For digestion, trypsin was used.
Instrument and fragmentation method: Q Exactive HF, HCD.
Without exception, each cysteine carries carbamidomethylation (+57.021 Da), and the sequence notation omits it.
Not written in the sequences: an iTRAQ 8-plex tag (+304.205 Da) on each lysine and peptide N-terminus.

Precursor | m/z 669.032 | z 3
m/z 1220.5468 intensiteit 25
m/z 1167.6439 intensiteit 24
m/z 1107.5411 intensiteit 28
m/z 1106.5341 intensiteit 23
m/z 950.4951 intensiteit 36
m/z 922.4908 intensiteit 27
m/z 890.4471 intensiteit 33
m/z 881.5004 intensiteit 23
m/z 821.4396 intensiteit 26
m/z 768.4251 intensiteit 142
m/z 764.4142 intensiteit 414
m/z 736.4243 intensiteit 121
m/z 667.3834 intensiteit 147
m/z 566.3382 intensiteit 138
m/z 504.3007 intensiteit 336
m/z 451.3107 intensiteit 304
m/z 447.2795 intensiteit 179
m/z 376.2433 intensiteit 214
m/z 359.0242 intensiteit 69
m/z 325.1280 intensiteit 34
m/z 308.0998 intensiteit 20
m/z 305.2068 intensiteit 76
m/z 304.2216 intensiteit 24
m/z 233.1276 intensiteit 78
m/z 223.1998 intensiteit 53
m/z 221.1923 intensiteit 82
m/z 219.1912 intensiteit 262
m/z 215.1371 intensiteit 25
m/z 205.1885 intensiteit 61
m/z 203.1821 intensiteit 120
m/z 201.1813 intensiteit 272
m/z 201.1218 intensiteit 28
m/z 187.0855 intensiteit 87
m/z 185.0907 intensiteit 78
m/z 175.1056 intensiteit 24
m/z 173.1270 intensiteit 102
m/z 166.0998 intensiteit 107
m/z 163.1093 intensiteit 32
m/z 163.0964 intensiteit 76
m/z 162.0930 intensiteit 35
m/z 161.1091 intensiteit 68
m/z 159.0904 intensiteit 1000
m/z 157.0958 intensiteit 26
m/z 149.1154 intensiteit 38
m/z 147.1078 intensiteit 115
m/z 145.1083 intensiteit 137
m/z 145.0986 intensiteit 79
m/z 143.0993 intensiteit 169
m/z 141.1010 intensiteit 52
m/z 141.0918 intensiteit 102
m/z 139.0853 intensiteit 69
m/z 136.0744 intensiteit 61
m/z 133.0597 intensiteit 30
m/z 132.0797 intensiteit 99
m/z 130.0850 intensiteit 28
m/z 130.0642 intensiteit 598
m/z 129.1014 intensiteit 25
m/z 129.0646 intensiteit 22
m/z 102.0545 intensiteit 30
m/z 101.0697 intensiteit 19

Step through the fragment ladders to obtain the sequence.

The 3+ precursor at m/z 669.032 corresponds to a neutral mass of 2004.074 Da.

y ladder (C-terminus first), start = water + proton (19.018):
y1 451.3107: +432.2929 = K(+304.21)
y2 566.3382: +115.0275 = D
y3 667.3834: +101.0452 = T
y4 768.4251: +101.0417 = T
y5 881.5004: +113.0753 = L/I
Beyond the last y ion, up to the whole peptide (MH+): 1123.58 = a gap of unknown composition

The b ions, taken from the N-terminus, build up from a proton (1.007):
b1 376.2433: +375.2360 = A with the terminal +304.21
b2 447.2795: +71.0362 = A
b3 504.3007: +57.0212 = G
b5 764.4142: +260.1135 = a gap that fits L/I + M(+15.99), or P + Y (order open)
b6 950.4951: +186.0809 = W

The complement of y 881.5004 lies 174.09 from b 950.4951: a gap of unknown composition

Putting the steps together: AAG<gap 260.1135>W<gap 174.09>LTTDK. This is not a full sequence. Any L could be I.

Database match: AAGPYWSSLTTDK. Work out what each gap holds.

PY accounts for the 260.1135 gap (calc. 260.116).
SS accounts for the 174.09 gap (calc. 174.064).
Calculated mass 2004.078 Da; observed 2004.074 Da.

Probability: 99%
Annotated peaks:
- y1, 451.3107
- y2, 566.3382
- y3, 667.3834
- y4, 768.4251
- y5, 881.5004
- b1, 376.2433
- b2, 447.2795
- b3, 504.3007
- b5, 764.4142
- b6, 950.4951
- b8-H2O, 1106.5341
- a6, 922.4908
- AG-CO internal, 101.0697
- AG internal, 129.0646
- SL-CO internal, 173.1270
- SL internal, 201.1218
- LT internal, 215.1371
- Y immonium, 136.0744
- W immonium, 159.0904
- intact tag, 305.2068
- b8-H2O isotope, 1107.5411